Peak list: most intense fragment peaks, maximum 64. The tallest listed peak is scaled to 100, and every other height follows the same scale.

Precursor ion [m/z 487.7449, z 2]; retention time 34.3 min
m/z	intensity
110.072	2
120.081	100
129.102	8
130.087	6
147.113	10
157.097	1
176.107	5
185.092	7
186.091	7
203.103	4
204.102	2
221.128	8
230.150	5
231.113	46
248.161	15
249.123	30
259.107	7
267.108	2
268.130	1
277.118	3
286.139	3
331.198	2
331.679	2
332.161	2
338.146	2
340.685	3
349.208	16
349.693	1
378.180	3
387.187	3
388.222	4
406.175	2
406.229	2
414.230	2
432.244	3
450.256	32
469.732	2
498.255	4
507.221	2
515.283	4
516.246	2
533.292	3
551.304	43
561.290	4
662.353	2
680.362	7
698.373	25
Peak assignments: 147.113 y1; 248.161 y2; 349.208 y3; 450.256 y4; 551.304 y5; 698.373 y6; 349.693 y6++; 277.118 b2; 129.102 y1-H2O; 130.087 y1-NH3; 230.150 y2-H2O; 331.198 y3-H2O; 432.244 y4-H2O; 533.292 y5-H2O; 680.362 y6-H2O; 340.685 y6-H2O++; 259.107 b2-H2O; 406.175 b3-H2O; 507.221 b4-H2O; 249.123 a2; 185.092 int. TT-H2O; 203.103 int. TT; 120.081 immonium F
Candidate peptides:
* EFFTTTTK	near certain, 99%
Calculated mass: 973.4757 Da; Precursor error: -0.4 ppm; Bond coverage: 6 of 7; Order not shown by the fragments: E1-F2

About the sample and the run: The sample derives from Homo sapiens. Digested with trypsin. Ion dissociation was performed by HCD.